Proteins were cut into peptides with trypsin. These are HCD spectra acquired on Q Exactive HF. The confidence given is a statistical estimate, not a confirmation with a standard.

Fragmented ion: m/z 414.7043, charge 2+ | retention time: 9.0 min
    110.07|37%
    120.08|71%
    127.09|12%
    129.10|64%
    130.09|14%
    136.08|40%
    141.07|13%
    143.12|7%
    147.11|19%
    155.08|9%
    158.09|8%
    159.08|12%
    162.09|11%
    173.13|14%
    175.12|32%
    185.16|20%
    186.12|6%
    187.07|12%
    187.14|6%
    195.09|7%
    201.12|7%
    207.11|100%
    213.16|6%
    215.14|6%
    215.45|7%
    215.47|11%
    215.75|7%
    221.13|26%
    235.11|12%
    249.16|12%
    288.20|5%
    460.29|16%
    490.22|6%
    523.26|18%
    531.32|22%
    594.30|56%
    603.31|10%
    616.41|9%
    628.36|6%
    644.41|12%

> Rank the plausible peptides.
SFASNFR
Assignment confidence: 0.85

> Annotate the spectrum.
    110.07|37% ?
    120.08|71% imm F
    127.09|12% ?
    129.10|64% ?
    130.09|14% ?
    136.08|40% ?
    141.07|13% ?
    143.12|7% ?
    147.11|19% ?
    155.08|9% ?
    158.09|8% y1-NH3
    159.08|12% ?
    162.09|11% ?
    173.13|14% ?
    175.12|32% y1
    185.16|20% ?
    186.12|6% ?
    187.07|12% ?
    187.14|6% ?
    195.09|7% ?
    201.12|7% ?
    207.11|100% a2
    213.16|6% ?
    215.14|6% ?
    215.45|7% ?
    215.47|11% ?
    215.75|7% ?
    221.13|26% ?
    235.11|12% b2
    249.16|12% ?
    288.20|5% ?
    460.29|16% ?
    490.22|6% ?
    523.26|18% y4
    531.32|22% ?
    594.30|56% y5
    603.31|10% ?
    616.41|9% ?
    628.36|6% ?
    644.41|12% ?

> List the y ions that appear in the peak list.
y1, y4 and y5.

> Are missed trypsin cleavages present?
It has none.

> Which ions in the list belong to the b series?
b2.

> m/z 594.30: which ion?
Identity of m/z 594.30: y5 - the last 5 residues (ASNFR), charge 1+.